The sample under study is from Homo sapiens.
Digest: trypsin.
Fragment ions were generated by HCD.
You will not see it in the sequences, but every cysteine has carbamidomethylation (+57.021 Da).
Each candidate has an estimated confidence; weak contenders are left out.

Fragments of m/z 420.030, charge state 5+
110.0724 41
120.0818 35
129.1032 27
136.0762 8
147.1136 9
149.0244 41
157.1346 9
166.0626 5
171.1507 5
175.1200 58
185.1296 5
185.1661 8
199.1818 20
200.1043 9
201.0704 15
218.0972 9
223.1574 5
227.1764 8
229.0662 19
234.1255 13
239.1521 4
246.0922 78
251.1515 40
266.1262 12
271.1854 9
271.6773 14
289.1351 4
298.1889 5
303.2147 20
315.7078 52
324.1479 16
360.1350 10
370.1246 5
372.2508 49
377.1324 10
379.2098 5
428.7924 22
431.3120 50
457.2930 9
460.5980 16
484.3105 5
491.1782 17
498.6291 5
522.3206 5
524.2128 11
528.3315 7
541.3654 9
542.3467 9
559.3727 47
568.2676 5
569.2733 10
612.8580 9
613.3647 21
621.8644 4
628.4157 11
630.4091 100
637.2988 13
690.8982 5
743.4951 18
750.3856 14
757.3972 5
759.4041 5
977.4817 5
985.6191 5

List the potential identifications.
1. MNMNILHQEELIAQKKR | firm

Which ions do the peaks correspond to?
  175.12 y1
  303.21 y2
  431.31 y3
  559.37 y4
  630.41 y5
  315.71 y5++
  743.50 y6
  372.25 y6++
  428.79 y7++
  985.62 y8
  621.86 y10++
  460.60 y11+++
  246.09 b2
  377.13 b3
  491.18 b4
  542.35 y4-NH3
  271.68 y4-NH3++
  484.31 y8-H2O++
  612.86 y10-H2O++
  229.07 b2-NH3
  218.10 a2
  157.13 internal IA-CO
  185.13 internal IA
  199.18 internal IL-CO
  200.10 internal AQ
  223.16 internal LH-CO
  227.18 internal IL
  251.15 internal LH
  266.13 internal HQ
  360.14 internal NMN
  379.21 internal LHQ
  524.21 internal HQEE
  110.07 H immonium

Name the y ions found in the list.
y1, y2, y3, y4, y5, y6, y7, y8, y10 and y11.

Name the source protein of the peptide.
SURP and G-patch domain-containing protein 1 (SUGP1, Q8IWZ8), residues 28 to 44.

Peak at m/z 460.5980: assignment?
m/z 460.5980 = y11+++; the last 11 residues (HQEELIAQKKR), charge 3+.